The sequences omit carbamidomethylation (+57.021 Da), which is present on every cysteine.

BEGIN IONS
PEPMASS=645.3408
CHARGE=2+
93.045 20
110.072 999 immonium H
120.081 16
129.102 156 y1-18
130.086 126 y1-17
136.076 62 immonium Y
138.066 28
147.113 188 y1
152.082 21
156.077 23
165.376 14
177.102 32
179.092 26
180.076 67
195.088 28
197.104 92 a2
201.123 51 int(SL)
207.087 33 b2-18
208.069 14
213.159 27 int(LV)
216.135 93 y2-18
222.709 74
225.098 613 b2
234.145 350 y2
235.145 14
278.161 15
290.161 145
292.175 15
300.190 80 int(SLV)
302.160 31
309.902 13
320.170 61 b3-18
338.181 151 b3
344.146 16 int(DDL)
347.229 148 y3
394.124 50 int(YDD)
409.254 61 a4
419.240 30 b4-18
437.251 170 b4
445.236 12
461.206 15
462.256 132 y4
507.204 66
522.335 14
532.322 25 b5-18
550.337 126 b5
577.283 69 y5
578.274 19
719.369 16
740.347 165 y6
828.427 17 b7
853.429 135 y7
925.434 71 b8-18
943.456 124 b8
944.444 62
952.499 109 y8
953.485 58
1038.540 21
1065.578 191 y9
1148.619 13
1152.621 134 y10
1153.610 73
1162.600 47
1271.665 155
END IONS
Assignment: HSLVIYDDLSK
Confidence in the match: very high, 99%
Error: +0.6 ppm | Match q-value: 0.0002 | Precursor neutral mass: 1288.667 Da | Residues whose order the peaks leave open: none

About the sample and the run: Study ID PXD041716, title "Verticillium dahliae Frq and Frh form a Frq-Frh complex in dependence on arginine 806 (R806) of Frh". Sample: Verticillium dahliae JR2. Cleaved with trypsin. The instrument was Q Exactive HF. Fragment m/z values are singly charged equivalents where a charge could be assigned, and as recorded otherwise.